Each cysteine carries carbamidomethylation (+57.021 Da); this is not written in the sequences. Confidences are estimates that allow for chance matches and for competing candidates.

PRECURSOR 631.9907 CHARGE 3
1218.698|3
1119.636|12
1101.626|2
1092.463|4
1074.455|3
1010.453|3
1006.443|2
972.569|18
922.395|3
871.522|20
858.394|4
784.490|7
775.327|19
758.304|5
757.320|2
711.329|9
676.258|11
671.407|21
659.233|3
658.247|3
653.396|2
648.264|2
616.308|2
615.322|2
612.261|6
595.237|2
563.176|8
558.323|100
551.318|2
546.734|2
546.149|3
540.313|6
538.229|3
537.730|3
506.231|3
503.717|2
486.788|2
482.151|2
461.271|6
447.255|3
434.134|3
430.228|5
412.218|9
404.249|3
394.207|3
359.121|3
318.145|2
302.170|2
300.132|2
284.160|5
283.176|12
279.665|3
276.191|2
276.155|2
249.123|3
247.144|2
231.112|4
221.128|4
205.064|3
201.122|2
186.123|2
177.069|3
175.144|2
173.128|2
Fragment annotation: y2 = 276.155 | y3 = 404.249 | y4 = 461.271 | y5 = 558.323 | y5++ = 279.665 | y6 = 671.407 | y7 = 784.490 | y8 = 871.522 | y9 = 972.569 | y9++ = 486.788 | y10 = 1119.636 | y11 = 1218.698 | b2 = 205.064 | b4 = 434.134 | b5 = 563.176 | b6 = 676.258 | b7 = 775.327 | b8 = 922.395 | y5-H2O = 540.313 | y6-H2O = 653.396 | y10-H2O = 1101.626 | y10-H2O++ = 551.318 | b5-NH3 = 546.149 | b6-CH4SO = 612.261 | b6-H2O = 658.247 | b6-NH3 = 659.233 | b7-CH4SO = 711.329 | b7-H2O = 757.320 | b7-NH3 = 758.304 | b8-CH4SO = 858.394 | b10-H2O = 1092.463 | a2 = 177.069 | a6 = 648.264 | internal SL-CO = 173.128 | internal GK = 186.123 | internal SL = 201.122 | internal FT-CO = 221.128 | internal FT-H2O = 231.112 | internal VF = 247.144 | internal FT = 249.123 | internal PGK = 283.176 | internal TSL-H2O = 284.160 | internal TSL = 302.170 | internal NDE = 359.121 | internal PGKE = 412.218
Assignment: M(+15.99)GNDEIVFTSLIPGKEK
Est. probability: 99%
Modifications: oxidation on M1
Elemental formula: C83H136N20O28S
Theoretical neutral mass: 1892.9554 Da
Bond coverage: 13 of 16
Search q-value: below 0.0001
Protein match: DUF306 domain-containing protein (Fjoh_4623, A5FB06)
Location: 55-71
Taxon: Flavobacterium johnsoniae
Neutral mass: 1892.950 Da
Order not shown by the fragments: M1-G2, N3-D4, E16-K17

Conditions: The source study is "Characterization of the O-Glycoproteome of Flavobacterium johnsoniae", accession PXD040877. The origin of the sample is Flavobacterium johnsoniae UW101. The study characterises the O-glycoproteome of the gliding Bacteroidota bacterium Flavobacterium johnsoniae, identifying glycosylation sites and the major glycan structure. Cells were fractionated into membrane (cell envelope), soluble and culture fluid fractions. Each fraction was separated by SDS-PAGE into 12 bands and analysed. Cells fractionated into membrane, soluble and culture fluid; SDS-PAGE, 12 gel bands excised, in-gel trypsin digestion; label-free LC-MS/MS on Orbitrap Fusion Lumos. Sample details: strain: UW101; extract: SDS-PAGE gel bands, trypsin digest. The digesting enzyme was trypsin. Instrument of acquisition: Orbitrap Fusion Lumos.